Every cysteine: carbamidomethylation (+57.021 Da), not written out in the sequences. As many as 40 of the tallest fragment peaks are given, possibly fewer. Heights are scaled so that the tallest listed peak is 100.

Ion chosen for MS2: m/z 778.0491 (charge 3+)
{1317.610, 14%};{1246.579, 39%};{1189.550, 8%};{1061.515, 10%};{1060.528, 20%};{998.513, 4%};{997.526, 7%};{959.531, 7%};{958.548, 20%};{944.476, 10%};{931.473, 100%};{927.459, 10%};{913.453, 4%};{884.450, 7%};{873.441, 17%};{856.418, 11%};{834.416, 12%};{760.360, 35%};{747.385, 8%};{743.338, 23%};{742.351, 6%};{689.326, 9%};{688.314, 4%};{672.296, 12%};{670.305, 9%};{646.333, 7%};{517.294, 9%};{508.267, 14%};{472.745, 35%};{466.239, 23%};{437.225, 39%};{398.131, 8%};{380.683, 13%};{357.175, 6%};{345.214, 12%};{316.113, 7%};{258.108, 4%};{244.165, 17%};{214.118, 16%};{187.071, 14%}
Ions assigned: 244.165: y2; 345.214: y3; 517.294: y5; 646.333: y6; 747.385: y7; 834.416: y8; 931.473: y9; 466.239: y9 2+; 1060.528: y10; 1189.550: y11; 1246.579: y12; 1317.610: y13; 357.175: b3; 689.326: b6; 760.360: b7; 873.441: b8; 944.476: b9; 913.453: y9-H2O; 672.296: b6-NH3; 742.351: b7-H2O; 743.338: b7-NH3; 856.418: b8-NH3; 927.459: b9-NH3; 187.071: int(GE); 214.118: int(AAA); 258.108: int(AGE); 316.113: int(GEE)
Rank 1: QDLFNAALAAAGEEPSTEATTPK
Est. probability: 0.99
Alternative assignments: none
Error: +1.0 ppm
Share of listed intensity explained: 72%
Bond coverage: 16 of 22
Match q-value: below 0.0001
Protein: Small ribosomal subunit protein bS16 (rpsP, A0A9R0NTQ6)
Protein positions: 103-125
Neutral mass: 2331.125 Da
Residues the ladder does not order: Q1-L3, F4-A6, A19-T20, P22-K23

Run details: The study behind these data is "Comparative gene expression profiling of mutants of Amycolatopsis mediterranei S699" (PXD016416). The sample was taken from Amycolatopsis mediterranei S699. Sample conditions: material: cells. Proteolysis was carried out with trypsin. Mass spectrometer used: Q Exactive.